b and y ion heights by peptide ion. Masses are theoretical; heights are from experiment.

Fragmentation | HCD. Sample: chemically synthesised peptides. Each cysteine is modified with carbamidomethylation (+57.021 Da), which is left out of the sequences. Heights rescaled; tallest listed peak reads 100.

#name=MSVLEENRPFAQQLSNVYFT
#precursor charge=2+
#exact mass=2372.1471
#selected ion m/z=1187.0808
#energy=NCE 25
|m/z|Relative intensity|label|
|---|---|---|
|120.066|1|y1+|
|219.080|4|b2+|
|267.134|20|y2+|
|318.148|17|b3+|
|430.197|15|y3+|
|431.232|6|b4+|
|529.266|4|y4+|
|560.275|8|b5+|
|643.309|4|y5+|
|689.317|5|b6+|
|701.843|5|b12++|
|730.341|4|y6+|
|765.872|24|b13++|
|803.360|3|b7+|
|822.414|19|b14++|
|842.926|1|y14++|
|843.425|6|y7+|
|865.930|9|b15++|
|907.447|9|y15++|
|922.952|17|b16++|
|959.461|58|b8+|
|971.483|6|y8+|
|972.486|100|b17++|
|1028.510|1|y17++|
|1054.017|10|b18++|
|1056.514|3|b9+|
|1099.542|2|y9+|
|1127.552|4|b19++|
|1170.579|2|y10+|
|1203.583|14|b10+|
|1274.620|18|b11+|
|1402.678|20|b12+|
|1414.700|5|y12+|
|1530.737|14|b13+|
|1570.801|2|y13+|
|1643.821|19|b14+|
|1684.844|3|y14+|
|1730.853|7|b15+|
|1813.887|1|y15+|
|1844.896|4|b16+|
|1942.929|2|y16+|
|1943.964|10|b17+|

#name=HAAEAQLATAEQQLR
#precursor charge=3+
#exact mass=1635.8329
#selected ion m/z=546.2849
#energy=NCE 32
|m/z|Relative intensity|label|
|---|---|---|
|175.119|12|y1+|
|205.095|1|b4++|
|209.103|14|b2+|
|240.614|6|b5++|
|272.664|1|y4++|
|280.140|4|b3+|
|288.203|7|y2+|
|304.643|18|b6++|
|337.185|1|y5++|
|361.185|17|b7++|
|372.704|1|y6++|
|396.704|5|b8++|
|409.183|16|b4+|
|416.262|9|y3+|
|423.227|3|y7++|
|447.227|5|b9++|
|458.746|1|y8++|
|480.220|25|b5+|
|482.746|1|b10++|
|544.320|25|y4+|
|608.279|100|b6+|
|611.297|1|b12++|
|673.363|40|y5+|
|721.363|23|b7+|
|744.400|33|y6+|
|792.400|7|b8+|
|845.448|59|y7+|
|893.448|1|b9+|
|916.485|22|y8+|
|964.485|1|b10+|
|1029.569|5|y9+|
|1093.527|1|b11+|

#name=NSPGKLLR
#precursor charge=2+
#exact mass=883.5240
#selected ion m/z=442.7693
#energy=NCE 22
|m/z|Relative intensity|label|
|---|---|---|
|175.119|3|y1+|
|202.082|25|b2+|
|288.203|1|y2+|
|342.232|100|y6++|
|385.748|19|y7++|
|401.287|4|y3+|
|529.382|1|y4+|
|586.404|5|y5+|
|683.456|55|y6+|
|710.420|1|b7+|

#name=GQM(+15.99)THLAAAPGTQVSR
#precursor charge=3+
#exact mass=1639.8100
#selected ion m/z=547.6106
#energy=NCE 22
|m/z|Relative intensity|label|
|---|---|---|
|262.151|1|y2+|
|295.666|1|y5++|
|361.219|3|y3+|
|372.704|100|y7++|
|378.179|3|b7++|
|408.222|10|y8++|
|413.697|15|b8++|
|443.741|1|y9++|
|449.216|37|b9++|
|489.278|4|y4+|
|497.742|4|b10++|
|526.253|2|b11++|
|571.229|1|b5+|
|576.777|1|b12++|
|590.326|3|y5+|
|640.806|1|b13++|
|647.347|8|y6+|
|654.855|1|y13++|
|684.313|1|b6+|
|690.340|1|b14++|
|728.372|6|y14++|
|744.400|50|y7+|
|755.350|3|b7+|
|815.437|2|y8+|
|826.388|10|b8+|
|886.474|2|y9+|
|897.425|44|b9+|
|957.511|1|y10+|